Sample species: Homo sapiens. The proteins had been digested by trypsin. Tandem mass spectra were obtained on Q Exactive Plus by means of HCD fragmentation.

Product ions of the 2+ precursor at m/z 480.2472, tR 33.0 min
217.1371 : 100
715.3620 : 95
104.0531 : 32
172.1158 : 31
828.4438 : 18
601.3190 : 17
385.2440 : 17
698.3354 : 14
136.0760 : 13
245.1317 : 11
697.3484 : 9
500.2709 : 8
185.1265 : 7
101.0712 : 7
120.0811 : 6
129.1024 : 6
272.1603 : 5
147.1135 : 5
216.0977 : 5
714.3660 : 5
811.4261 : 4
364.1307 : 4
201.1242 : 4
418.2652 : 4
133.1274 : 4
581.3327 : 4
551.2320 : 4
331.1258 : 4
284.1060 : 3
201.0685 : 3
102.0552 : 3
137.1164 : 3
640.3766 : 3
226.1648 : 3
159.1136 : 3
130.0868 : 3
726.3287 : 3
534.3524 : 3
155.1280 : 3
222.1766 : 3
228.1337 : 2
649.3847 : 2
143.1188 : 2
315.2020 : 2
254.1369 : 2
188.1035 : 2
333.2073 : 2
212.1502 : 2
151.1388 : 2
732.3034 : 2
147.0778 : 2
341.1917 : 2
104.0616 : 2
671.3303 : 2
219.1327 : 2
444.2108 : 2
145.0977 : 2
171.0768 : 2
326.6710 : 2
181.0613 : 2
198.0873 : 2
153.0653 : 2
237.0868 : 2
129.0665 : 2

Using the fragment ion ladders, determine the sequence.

The neutral mass of the precursor (m/z 480.2472, 2+) is 958.480 Da.

y series | from C-terminus | start H2O + H+ (19.018):
y1 185.1265: +166.1087 = R(+10.01)
y2 272.1603: +87.0338 = S
y3 385.2440: +113.0837 = L/I
y4 500.2709: +115.0269 = D
y5 601.3190: +101.0481 = T
y6 715.3620: +114.0430 = N
y7 828.4438: +113.0818 = L/I
Intact peptide (MH+) less the final y ion: 131.04 = M

The peptide that matches is MINTDLSR(+10.01), with a calculated mass of 958.478 Da. The steps do not tell L from I, so the letters chosen there are not shown by the ladders.

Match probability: 0.99
Fragment ions: 104.0531 [immonium M], 185.1265 [y1], 188.1035 [internal NT-CO], 198.0873 [internal NT-H2O], 201.1242 [internal LS], 216.0977 [internal NT], 217.1371 [a2], 228.1337 [internal IN], 245.1317 [b2], 272.1603 [y2], 331.1258 [internal NTD], 385.2440 [y3], 444.2108 [internal INTD], 500.2709 [y4], 601.3190 [y5], 697.3484 [y6-H2O], 698.3354 [y6-NH3], 715.3620 [y6], 811.4261 [y7-NH3], 828.4438 [y7]